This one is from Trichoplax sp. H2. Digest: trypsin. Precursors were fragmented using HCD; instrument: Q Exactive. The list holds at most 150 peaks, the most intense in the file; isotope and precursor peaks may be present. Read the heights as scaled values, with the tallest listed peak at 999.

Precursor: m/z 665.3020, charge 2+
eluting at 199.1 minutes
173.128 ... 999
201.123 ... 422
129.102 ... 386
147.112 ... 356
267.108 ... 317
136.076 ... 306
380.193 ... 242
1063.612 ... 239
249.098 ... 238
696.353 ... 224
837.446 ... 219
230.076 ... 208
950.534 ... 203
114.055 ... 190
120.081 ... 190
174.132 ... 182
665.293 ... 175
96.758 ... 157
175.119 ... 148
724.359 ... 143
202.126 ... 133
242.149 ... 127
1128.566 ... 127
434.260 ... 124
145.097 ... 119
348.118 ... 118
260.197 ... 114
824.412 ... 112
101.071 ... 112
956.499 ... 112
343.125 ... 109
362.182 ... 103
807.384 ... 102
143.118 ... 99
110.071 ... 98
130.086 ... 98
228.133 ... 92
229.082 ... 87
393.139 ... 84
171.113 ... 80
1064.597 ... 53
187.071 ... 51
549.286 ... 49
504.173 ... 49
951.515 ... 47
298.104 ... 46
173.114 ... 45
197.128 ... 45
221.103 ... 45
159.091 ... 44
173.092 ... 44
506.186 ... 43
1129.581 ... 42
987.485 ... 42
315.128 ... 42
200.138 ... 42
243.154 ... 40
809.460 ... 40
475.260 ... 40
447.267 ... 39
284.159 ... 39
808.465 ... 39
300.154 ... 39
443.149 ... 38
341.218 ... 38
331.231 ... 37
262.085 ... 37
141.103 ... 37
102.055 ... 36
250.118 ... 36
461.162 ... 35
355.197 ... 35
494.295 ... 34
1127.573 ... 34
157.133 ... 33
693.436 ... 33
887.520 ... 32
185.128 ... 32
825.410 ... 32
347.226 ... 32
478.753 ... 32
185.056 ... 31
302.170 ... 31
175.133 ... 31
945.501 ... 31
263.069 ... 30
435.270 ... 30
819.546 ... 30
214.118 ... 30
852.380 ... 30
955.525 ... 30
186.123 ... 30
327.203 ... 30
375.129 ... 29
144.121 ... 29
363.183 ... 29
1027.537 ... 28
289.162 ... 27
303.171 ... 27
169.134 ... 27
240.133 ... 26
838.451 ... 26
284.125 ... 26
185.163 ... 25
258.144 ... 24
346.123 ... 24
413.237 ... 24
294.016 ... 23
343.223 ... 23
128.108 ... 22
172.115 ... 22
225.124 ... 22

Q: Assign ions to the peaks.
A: 129.102 [y1-18]; 147.112 [y1]; 136.076 [Imm-Y]; 696.353 [y6]; 114.055 [b1]; 120.081 [Imm-F]; 434.260 [y4]; 260.197 [y2]; 824.412 [y7]; 101.071 [Imm-Q]; 343.125 [b3]; 807.384 [y7-17]; 130.086 [y1-17]; 229.082 [b2]; 393.139 [int DNY]; 549.286 [y5]; 506.186 [b4]; 987.485 [y8]; 315.128 [a3]; 825.410 [y7 M+1]; 347.226 [y3]

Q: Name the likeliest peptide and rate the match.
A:
- (ac)-ADNYQFDSSLK, 99%

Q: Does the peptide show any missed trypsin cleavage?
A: No missed cleavages.